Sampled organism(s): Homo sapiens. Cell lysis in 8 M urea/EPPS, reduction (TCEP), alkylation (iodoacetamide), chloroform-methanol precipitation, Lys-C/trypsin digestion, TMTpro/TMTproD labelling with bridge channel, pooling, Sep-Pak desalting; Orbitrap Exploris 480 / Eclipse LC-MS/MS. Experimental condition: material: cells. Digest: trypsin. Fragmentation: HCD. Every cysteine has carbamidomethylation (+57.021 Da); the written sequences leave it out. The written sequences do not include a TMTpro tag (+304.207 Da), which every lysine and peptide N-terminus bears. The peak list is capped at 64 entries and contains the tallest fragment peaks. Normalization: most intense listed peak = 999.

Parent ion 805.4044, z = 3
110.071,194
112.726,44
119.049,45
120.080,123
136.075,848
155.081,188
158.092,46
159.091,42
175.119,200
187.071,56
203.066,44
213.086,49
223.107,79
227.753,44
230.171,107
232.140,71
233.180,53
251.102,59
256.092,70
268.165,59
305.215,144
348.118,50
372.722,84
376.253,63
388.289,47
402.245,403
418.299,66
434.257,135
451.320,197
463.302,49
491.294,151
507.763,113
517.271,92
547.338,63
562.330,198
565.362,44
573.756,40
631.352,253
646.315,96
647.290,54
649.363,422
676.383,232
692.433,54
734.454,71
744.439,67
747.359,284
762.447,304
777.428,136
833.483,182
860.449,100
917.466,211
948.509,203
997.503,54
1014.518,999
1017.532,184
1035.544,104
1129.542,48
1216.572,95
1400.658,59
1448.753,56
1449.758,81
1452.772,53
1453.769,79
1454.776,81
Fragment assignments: 136.08 (imm(Y)), 155.08 (internal PG), 158.09 (y(1)-NH3), 159.09 (imm(W)), 175.12 (y(1)), 187.07 (internal AD), 203.07 (internal DS), 213.09 (internal DP), 223.11 (internal SY-CO), 232.14 (y(2)), 251.10 (internal SY), 268.17 (internal PGL), 305.22 (whole tag), 402.25 (y(4)), 463.30 (a(1)), 491.29 (b(1)), 507.76 (y(10)++), 517.27 (y(5)), 562.33 (b(2)), 631.35 (b(3)-H2O), 646.32 (y(6)), 649.36 (b(3)), 734.45 (a(4)), 744.44 (b(4)-H2O), 747.36 (y(7)), 762.45 (b(4)), 833.48 (b(5)), 860.45 (y(8)), 917.47 (y(9)), 948.51 (b(6)), 997.50 (y(10)-NH3), 1014.52 (y(10)), 1017.53 (b(7)-H2O), 1035.54 (b(7)), 1129.54 (y(11)), 1216.57 (y(12)), 1400.66 (b(10))
Top candidate: WASLADSYSDPGLTEDGLGR
Certainty: 90%
PTMs: only the fixed ones; Calculated mass: 2413.1722 Da; Mass error: +7.9 ppm; Protein's organism: Homo sapiens